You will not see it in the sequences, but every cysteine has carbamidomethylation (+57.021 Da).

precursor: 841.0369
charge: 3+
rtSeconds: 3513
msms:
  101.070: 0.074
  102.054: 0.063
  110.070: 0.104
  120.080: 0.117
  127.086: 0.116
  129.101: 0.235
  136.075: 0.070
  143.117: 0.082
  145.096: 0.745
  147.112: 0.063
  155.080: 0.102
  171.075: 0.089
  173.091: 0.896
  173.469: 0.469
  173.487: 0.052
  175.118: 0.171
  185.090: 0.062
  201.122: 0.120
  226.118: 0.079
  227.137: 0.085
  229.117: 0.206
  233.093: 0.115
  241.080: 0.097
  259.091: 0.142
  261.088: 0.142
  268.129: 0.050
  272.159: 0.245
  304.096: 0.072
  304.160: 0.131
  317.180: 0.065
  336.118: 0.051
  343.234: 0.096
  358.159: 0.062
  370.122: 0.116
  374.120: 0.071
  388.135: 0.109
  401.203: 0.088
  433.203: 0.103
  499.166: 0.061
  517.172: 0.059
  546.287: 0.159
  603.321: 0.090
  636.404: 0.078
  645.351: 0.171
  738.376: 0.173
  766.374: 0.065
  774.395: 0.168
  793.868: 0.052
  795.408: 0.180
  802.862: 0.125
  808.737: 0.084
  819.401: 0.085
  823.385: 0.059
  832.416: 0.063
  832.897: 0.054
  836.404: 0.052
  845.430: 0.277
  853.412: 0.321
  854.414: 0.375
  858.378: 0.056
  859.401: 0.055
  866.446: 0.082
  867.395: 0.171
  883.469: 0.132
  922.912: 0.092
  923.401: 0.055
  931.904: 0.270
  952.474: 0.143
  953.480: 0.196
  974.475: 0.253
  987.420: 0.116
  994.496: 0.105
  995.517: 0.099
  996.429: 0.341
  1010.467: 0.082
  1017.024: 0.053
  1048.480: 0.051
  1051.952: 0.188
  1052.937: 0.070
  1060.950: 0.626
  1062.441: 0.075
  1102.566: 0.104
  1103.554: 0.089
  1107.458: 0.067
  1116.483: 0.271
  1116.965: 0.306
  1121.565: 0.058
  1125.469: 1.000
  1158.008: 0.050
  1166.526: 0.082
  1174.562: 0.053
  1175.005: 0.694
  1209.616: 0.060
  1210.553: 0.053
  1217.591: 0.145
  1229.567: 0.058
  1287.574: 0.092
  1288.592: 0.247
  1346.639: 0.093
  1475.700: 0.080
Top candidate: TAVEEEEEEEEDKEAEVIEER
Est. probability: 0.99
Formula: C102H161N25O49; Calculated mass: 2520.0875 Da; Error: +0.5 ppm; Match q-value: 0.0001; From protein: Lamin-B1 (H4Q32_024147, A0ABQ8KZ33); Position in protein: 634-654; Observed mass: 2520.089 Da
Interpreted peaks: imm E 102.054, a2 145.096, b2-H2O 155.080, b2 173.091, y1 175.118, internal VE-CO 201.122, internal VE 229.117, internal EE-H2O 241.080, internal EE 259.091, b3 272.159, y2 304.160, internal VEE 358.159, internal EEE-H2O 370.122, internal EED 374.120, internal EEE 388.135, b4 401.203, y3 433.203, internal EEEE 517.172, y4 546.287, y5 645.351, y6 774.395, y13-H2O²⁺ 793.868, y13²⁺ 802.862, y7 845.430, y14-H2O²⁺ 858.378, y14²⁺ 867.395, y15-H2O²⁺ 922.912, y15-NH3²⁺ 923.401, y15²⁺ 931.904, y8 974.475, y16-H2O²⁺ 987.420, y16²⁺ 996.429, y17-H2O²⁺ 1051.952, y17²⁺ 1060.950, y9 1102.566, y18-NH3²⁺ 1116.965, y18²⁺ 1125.469, y19²⁺ 1175.005, y10 1217.591, y11 1346.639

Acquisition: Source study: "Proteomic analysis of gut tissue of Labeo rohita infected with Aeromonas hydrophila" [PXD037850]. The sample under study is from Labeo rohita. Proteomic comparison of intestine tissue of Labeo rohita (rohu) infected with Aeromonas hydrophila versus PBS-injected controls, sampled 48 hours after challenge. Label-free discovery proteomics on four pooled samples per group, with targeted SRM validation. Experimental condition: material: intestine tissue; treatment: vehicle (PBS injection); time: 48 hours post infection. Enzymatic digestion was performed using trypsin. The fragmentation method was HCD, and the measurements were made on Orbitrap Fusion.